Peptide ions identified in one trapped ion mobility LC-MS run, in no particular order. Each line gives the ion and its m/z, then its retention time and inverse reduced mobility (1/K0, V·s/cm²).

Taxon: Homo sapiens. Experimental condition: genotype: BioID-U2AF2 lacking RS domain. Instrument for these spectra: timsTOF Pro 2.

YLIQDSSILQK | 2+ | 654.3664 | 64.0 min | 1.003
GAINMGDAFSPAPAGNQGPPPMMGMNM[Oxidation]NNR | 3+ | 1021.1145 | 78.8 min | 1.046
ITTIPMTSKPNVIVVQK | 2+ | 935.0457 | 62.1 min | 1.213
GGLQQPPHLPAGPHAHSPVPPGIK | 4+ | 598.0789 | 53.0 min | 0.975
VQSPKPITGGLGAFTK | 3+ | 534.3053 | 57.8 min | 0.900
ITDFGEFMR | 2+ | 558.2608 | 68.5 min | 0.899
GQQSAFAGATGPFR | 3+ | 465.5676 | 37.2 min | 0.799
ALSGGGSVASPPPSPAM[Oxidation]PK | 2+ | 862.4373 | 45.5 min | 1.101
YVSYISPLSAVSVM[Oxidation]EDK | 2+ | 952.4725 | 78.3 min | 1.179
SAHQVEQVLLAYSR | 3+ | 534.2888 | 62.3 min | 0.851
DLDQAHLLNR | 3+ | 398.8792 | 34.4 min | 0.804
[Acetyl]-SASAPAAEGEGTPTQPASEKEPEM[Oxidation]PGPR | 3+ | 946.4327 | 47.4 min | 1.078
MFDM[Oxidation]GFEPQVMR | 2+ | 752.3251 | 70.7 min | 1.024
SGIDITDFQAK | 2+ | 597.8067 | 63.1 min | 0.924
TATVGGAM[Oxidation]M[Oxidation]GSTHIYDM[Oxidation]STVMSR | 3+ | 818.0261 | 53.7 min | 1.070
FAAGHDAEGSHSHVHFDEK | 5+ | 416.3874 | 26.2 min | 0.784
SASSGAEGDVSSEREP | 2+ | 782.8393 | 31.8 min | 1.020